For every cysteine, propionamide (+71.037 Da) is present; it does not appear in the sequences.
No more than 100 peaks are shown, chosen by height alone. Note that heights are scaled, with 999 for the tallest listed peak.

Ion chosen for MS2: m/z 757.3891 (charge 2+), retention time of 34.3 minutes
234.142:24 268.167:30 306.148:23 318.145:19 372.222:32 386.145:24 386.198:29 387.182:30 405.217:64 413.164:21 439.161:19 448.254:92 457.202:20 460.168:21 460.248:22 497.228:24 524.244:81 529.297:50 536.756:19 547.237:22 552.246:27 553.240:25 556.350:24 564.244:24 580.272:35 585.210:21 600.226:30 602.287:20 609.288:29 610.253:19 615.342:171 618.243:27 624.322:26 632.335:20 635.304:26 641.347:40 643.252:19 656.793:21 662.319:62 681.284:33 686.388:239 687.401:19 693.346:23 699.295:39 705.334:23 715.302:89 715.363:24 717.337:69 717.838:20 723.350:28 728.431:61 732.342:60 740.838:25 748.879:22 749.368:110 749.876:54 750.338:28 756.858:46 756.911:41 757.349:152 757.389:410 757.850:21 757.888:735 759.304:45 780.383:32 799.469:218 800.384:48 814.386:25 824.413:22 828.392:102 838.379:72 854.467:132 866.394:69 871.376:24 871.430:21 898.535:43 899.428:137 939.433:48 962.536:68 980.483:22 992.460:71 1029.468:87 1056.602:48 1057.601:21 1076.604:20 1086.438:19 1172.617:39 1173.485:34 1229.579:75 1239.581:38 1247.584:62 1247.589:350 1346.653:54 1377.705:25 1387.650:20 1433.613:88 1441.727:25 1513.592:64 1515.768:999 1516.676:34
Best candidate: HGDEIYIAPSGVQK - 0.99
Modified residues: none; Formula: C67H104N18O22; Error: +4.2 ppm; Intensity explained: 35%; Backbone bonds with an ion: 6 of 13; Protein match: Methylthioribulose-1-phosphate dehydratase (APIP, Q96GX9); Location: 52-65; Taxon: Homo sapiens; Observed mass: 1512.764 Da
Peak annotations:
y6: 615.342
y7: 686.388
y8: 799.469
y9: 962.536
b4: 439.161
b5: 552.246
b6: 715.302
b7: 828.392
b8: 899.428
b12: 1239.581
y10-H2O++: 529.297
a5: 524.244
a8: 871.430
prec-NH3++: 748.879
prec++: 757.389
prec++ iso1: 757.888

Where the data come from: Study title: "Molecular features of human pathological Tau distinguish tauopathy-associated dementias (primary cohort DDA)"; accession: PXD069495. The sample under study is from Homo sapiens. Recorded for this sample: material: cerebral cortex; clinical group: chronic traumatic encephalopathy; extract: sarkosyl-insoluble fraction. Enzyme: trypsin. The experiment used timsTOF Pro as its mass spectrometer.